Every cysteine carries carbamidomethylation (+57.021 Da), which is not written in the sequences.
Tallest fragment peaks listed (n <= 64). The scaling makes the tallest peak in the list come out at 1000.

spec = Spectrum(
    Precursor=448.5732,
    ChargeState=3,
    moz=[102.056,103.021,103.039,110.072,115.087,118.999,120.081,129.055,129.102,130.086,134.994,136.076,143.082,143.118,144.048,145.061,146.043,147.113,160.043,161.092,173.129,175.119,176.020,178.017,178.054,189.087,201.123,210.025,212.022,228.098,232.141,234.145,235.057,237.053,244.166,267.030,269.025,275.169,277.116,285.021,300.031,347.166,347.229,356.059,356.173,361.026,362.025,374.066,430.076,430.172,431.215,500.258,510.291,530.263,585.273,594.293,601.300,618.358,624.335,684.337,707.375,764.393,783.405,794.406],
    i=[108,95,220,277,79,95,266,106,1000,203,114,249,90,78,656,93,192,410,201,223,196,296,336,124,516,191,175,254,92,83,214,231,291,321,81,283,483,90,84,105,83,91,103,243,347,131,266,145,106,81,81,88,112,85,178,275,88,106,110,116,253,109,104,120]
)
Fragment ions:
* 175.12 = y1+
* 232.14 = y2+
* 347.17 = y3+
* 585.27 = y5+
* 684.34 = y6+
* 783.41 = y7+
* 530.26 = y9++
* 110.07 = immonium H
* 136.08 = immonium Y
Peptide: KGVP(+15.99)YVVTHDGR (40%)

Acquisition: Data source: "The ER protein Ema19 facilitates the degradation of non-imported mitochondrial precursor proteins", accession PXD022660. Species in the dataset: Chlamydomonas reinhardtii and Saccharomyces cerevisiae. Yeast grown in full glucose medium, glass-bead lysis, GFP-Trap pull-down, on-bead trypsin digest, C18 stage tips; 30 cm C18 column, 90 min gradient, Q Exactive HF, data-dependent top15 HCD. Sample details: material: cell lysate; medium: full medium with 2% glucose; extract: GFP-Trap co-immunoprecipitation, on-bead tryptic digest. enzyme=trypsin. Analysis was carried out on Q Exactive HF. Fragment peaks have been charge-reduced to 1+ wherever their charge could be determined.